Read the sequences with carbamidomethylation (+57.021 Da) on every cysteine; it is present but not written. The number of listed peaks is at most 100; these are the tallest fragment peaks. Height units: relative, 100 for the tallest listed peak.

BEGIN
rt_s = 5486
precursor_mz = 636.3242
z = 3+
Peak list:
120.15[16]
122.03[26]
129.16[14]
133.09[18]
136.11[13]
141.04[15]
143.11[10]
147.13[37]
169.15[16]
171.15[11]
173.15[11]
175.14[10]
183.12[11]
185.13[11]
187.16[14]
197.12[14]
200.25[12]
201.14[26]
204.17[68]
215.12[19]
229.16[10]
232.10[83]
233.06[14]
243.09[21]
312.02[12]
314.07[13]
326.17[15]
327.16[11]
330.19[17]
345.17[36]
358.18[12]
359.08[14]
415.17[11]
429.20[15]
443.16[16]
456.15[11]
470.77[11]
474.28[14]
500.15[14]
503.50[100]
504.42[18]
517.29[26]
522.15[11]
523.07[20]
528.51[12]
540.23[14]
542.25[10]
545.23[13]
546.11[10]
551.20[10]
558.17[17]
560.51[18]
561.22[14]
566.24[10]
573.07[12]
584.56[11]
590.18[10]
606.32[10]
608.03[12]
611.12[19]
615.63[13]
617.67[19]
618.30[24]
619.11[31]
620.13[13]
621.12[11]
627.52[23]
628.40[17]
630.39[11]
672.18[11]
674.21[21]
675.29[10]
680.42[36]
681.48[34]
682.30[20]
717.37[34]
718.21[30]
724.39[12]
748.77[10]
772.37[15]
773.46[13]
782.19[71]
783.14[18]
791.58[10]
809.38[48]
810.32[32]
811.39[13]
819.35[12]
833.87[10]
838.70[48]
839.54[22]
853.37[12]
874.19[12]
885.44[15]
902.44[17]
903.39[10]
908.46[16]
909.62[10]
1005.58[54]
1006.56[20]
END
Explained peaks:
147.13: y1 +K
680.42: y5
809.38: y6 +E
908.46: y7 +V
1005.58: y8 +P
503.50: y8++
717.37: y12++
782.19: y13++ +E
838.70: y14++ +I
874.19: y15++ +A
232.10: b2 +CA
345.17: b3 +I
474.28: b4 +E
545.23: b5 +A
674.21: b6 +E
902.44: b8 +LD
133.09: a1
204.17: a2
517.29: y4 or a5
136.11: imm. Y
675.29: b6 M+1
810.32: y6 M+1
903.39: b8 M+1
909.62: y7 M+1
1006.56: y8 M+1
Candidate: CAIEAELDPVEYTLRK, 0.99
Theoretical neutral mass: 1905.9506 Da | Matched intensity: 43% | Bond coverage: 11 of 15 | Species: Mus musculus

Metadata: The sample analysed here came from Mus musculus. Sample conditions: material: foetal testis; time: embryonic day 16.5; genotype: wild type; treatment: benzonase; extract: anti-HA immunoprecipitation. Protease for the digest: trypsin. Which instrument and fragmentation? Orbitrap Fusion Lumos and HCD. Low-resolution MS/MS; allow 0.5 m/z on fragment masses.